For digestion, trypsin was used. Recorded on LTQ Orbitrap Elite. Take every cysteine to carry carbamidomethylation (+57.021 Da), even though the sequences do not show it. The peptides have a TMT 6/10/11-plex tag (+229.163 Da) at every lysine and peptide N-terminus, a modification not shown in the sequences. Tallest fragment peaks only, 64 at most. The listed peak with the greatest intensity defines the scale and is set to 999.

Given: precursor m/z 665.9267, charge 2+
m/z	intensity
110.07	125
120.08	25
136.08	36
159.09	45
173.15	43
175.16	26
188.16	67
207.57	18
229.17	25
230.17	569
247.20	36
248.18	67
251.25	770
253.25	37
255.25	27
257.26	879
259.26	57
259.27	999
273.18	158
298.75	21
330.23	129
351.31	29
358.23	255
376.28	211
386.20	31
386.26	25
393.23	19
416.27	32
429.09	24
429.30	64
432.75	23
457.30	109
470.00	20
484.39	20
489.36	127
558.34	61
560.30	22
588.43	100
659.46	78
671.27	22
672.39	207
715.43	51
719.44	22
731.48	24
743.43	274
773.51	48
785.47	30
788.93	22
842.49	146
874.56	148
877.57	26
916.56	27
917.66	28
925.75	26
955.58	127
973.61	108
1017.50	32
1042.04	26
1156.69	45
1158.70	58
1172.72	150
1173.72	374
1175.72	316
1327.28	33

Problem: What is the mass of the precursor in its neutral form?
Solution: By the relation M = (m/z − 1.00728) × 2, M is 1329.839 Da.

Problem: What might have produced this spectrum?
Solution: QVTNAVLK
Probability: 0.99
Lower-ranked matches: nothing close

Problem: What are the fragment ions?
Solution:
intact tag 230.17
y4^2 330.23
b1 358.23
y1 376.28
internal-VTNA 386.20
a2 429.30
b2 457.30
y2 489.36
b3 558.34
y3 588.43
y4 659.46
b4 672.39
a5 715.43
b5 743.43
y5 773.51
b6 842.49
y6 874.56
b7 955.58

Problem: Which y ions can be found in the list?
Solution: y1, y2, y3, y4, y5 and y6.

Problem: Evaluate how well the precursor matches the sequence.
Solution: theoretical_mz=665.9266; error=+0.2 ppm.

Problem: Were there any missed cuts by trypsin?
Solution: It has none.

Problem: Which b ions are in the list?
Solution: b1, b2, b3, b4, b5, b6 and b7.